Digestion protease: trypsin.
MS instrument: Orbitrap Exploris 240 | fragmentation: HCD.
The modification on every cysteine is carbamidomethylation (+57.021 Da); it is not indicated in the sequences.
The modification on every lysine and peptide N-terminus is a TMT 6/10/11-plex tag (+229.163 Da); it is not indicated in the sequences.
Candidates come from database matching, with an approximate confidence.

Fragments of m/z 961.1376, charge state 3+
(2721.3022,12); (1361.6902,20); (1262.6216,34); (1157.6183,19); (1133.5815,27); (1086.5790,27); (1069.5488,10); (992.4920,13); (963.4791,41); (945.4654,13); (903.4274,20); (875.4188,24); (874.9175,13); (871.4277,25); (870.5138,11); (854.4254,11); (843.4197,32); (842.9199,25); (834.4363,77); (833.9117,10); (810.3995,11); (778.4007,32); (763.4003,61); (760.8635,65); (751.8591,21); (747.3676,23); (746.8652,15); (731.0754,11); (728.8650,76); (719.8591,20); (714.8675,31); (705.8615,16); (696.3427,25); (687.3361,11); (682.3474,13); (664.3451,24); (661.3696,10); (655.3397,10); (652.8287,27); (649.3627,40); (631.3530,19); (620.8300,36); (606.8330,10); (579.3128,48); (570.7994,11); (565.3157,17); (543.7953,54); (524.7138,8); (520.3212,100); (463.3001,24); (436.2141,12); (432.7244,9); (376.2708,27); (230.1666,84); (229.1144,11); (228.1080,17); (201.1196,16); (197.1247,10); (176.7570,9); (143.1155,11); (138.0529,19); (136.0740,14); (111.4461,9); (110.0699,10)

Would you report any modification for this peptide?
Yes. Mods: oxidation on M9.

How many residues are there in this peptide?
The peptide has 22 residues.

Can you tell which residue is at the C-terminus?
Lysine, i.e. K.

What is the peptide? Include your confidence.
LREELSEAM(+15.99)SEVEGLEANEGSK
Est. probability: 99%

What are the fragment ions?
520.3212 -> y3, 230.1666 -> intact tag, 834.4363 -> y6, 760.8635 -> b11²⁺, 763.4003 -> y5, 543.7953 -> b7²⁺, 579.3128 -> b8²⁺, 963.4791 -> y7, 649.3627 -> y4, 1262.6216 -> y10, 1133.5815 -> y9, 1086.5790 -> b7, 376.2708 -> y1, 652.8287 -> b9²⁺, 696.3427 -> b10²⁺, 463.3001 -> y2, 875.4188 -> b13²⁺ isotope, 751.8591 -> b11-H2O²⁺, 1361.6902 -> y11, 903.4274 -> b14²⁺, 1157.6183 -> b8, 631.3530 -> y4-H2O, 201.1196 -> int. LS, 945.4654 -> y7-H2O, 874.9175 -> b13²⁺, 229.1144 -> int. EV, 570.7994 -> b8-NH3²⁺, 870.5138 -> b5, 687.3361 -> b10-H2O²⁺, 810.3995 -> b12²⁺, 1069.5488 -> b7-NH3

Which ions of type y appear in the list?
y1, y2, y3, y4, y5, y6, y7, y9, y10 and y11.